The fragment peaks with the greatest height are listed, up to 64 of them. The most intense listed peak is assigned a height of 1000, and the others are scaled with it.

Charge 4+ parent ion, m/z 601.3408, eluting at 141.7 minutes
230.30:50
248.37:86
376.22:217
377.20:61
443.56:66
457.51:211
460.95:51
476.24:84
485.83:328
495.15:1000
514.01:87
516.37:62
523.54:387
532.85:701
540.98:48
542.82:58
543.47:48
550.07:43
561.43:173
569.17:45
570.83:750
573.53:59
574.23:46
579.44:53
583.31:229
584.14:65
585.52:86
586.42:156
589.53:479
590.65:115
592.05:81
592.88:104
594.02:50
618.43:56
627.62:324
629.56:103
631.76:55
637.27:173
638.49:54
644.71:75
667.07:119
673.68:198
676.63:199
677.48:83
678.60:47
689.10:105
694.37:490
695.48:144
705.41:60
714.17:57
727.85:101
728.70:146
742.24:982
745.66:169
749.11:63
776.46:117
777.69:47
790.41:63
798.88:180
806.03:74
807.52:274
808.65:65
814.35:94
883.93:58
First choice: [TMT6plex]-TGQLFHIDFGHILGNFK[TMT6plex]
Confidence: 99%
Other candidates: none
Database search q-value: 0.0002
Stretches of unproven order: T1-Q3, D8-G10
Matched peaks:
b11+++: 495.15
b11++: 742.24
b12+++: 532.85
y4+: 694.37
b14+++: 589.53
b15+++: 627.62
y5+: 807.52
y1+: 376.22
b6++: 457.51
b16+++: 676.63
b10++: 673.68
b12++: 798.88
y3+: 637.27
y11++: 745.66
y4+ 13C: 695.48
b5+: 776.46
y10++: 689.10
y12++: 814.35
b7++: 514.01
y13+++: 592.05
y5+ 13C: 808.65
y5-NH3+: 790.41
b3+: 516.37
y1+ 13C: 377.20

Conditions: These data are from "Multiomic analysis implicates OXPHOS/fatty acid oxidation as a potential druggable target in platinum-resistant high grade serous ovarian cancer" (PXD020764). Taxon: Homo sapiens. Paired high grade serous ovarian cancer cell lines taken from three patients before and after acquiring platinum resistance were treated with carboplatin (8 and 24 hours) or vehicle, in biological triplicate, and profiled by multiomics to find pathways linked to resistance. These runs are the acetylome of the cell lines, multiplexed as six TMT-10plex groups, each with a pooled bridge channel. Cell lysates digested, acetyl-lysine peptides enriched with an antibody, TMT-10plex labelled with a pooled bridge channel, analysed by LC-MS/MS on an Orbitrap Fusion. Sample details: material: cells; health: high grade serous ovarian cancer; extract: acetyl-lysine peptide enrichment (acetylome); multiplexed conditions: cell line pairs (platinum-sensitive and resistant), carboplatin 8 h, 24 h or vehicle, plus bridge channel. The digestion used trypsin. Mass spectrometer: Orbitrap Fusion. Fragmentation method: CID. MS2 resolution: low (0.5 m/z tolerance).